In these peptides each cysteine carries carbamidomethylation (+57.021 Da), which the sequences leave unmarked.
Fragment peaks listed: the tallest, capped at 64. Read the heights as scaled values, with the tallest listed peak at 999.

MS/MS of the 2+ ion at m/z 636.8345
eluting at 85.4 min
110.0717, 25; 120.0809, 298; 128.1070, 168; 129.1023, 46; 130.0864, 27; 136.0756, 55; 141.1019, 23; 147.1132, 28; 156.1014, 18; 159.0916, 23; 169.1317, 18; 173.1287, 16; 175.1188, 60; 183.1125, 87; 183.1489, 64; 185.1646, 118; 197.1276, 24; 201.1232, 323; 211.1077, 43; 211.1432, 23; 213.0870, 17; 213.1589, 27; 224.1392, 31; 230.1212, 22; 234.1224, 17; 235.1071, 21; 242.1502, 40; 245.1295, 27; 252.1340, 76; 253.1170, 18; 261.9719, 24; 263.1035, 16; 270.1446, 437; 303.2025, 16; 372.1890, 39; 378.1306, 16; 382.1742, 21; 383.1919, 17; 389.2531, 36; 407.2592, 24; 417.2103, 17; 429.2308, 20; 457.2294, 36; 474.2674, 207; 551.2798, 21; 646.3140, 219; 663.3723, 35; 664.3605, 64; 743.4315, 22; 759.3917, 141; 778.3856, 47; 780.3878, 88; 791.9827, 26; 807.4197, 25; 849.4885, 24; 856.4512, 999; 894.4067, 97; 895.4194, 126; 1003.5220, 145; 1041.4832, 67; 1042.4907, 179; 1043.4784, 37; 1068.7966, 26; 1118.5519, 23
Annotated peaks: [(120.0809, "Imm-F"), (128.1070, "a1"), (156.1014, "b1"), (175.1188, "y1"), (183.1489, "int. PI-CO"), (211.1432, "int. PI"), (242.1502, "a2"), (245.1295, "int. FP"), (252.1340, "b2-H2O"), (253.1170, "b2-NH3"), (270.1446, "b2"), (383.1919, "int. PIGD"), (417.2103, "b3"), (474.2674, "y4"), (646.3140, "y6"), (759.3917, "y7"), (856.4512, "y8"), (1003.5220, "y9")]
Proposed peptide: [+42.0106]-LNFPIGDIGER (confidence 0.85)
PTMs: acetylation on the N-terminus
Molecular formula: C57H89N15O18
Explained intensity: 58%
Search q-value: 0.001
Protein match: fumarate hydratase (Fum2, Q9W3X5)
Location: 69-79
Organism: Drosophila melanogaster
Neutral mass: 1271.654 Da

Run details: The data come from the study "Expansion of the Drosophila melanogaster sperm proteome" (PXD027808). The specimen is from Drosophila melanogaster. Experimental condition: strain: w1118; material: sperm from seminal vesicles; time: 7 days old; medium: cornmeal medium. The digesting enzyme was trypsin. Instrument | Q Exactive.